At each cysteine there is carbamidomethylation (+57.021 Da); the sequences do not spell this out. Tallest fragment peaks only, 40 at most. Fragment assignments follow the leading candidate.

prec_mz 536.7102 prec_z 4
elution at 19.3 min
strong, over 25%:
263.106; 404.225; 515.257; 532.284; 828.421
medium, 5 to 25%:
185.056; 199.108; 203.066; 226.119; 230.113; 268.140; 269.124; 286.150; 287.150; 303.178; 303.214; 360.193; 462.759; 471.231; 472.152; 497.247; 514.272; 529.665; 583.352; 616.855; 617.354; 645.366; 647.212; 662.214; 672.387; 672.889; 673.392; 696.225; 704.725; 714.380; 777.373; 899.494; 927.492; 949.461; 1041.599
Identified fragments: 303.178: y2 +QR, 404.225: y3 +T, 532.284: y4 +Q, 645.366: y5 +I, 949.461: y8 +SGC, 203.066: b2 +DS, 286.150: y2-NH3, 514.272: y4-H2O, 515.257: y4-NH3, 185.056: b2-H2O, 230.113: int QT
Interpretation: DSGCCVQNDHSGCIQTQR with a sodium ion in place of a proton (+21.982 Da) (unlocalised)
Reliability: 0.40

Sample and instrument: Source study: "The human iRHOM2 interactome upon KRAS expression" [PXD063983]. Material from Homo sapiens was analysed. Conditions of this sample: material: cells (anti-HA immunoprecipitate); genotype: HA-iRhom2 wild type; treatment: KRAS G12V expression; medium: DMEM high glucose with 10% FBS; extract: anti-HA pull-down, on-bead tryptic digest. Protease for the digest: trypsin. Instrument = Q Exactive; fragmentation = HCD.